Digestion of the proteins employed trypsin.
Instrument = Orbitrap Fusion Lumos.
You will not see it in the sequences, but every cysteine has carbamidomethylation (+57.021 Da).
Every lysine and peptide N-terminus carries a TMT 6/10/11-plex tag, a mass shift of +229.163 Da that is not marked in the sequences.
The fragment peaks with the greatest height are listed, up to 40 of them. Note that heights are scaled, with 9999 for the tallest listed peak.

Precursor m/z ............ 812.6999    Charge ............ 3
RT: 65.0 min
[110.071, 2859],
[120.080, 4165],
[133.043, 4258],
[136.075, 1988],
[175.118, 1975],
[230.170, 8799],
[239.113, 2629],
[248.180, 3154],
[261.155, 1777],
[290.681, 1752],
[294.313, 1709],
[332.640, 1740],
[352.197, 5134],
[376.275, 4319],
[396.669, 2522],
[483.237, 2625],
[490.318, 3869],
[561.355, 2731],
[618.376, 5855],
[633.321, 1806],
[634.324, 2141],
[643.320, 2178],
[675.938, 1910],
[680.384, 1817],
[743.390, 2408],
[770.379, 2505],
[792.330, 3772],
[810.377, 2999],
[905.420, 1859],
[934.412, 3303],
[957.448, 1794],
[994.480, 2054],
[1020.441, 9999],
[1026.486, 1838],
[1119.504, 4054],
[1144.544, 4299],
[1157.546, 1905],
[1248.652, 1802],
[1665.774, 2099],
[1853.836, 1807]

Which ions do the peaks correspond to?
imm(C(cam)) = 133.04 | imm(Y) = 136.08 | tag ion = 230.17 | y1 = 376.28 | y2 = 490.32 | y3 = 561.36 | y4 = 618.38 | b4 = 792.33 | b5 = 905.42 | y7 = 994.48 | b6 = 1020.44 | b7 = 1119.50 | y8 = 1157.55

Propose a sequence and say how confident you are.
CCNQLDVCYDTCGANK - firm, 99%

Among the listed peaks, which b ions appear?
b4, b5, b6 and b7.

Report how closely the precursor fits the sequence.
A theoretical m/z of 812.6987 puts the error at +1.4 ppm.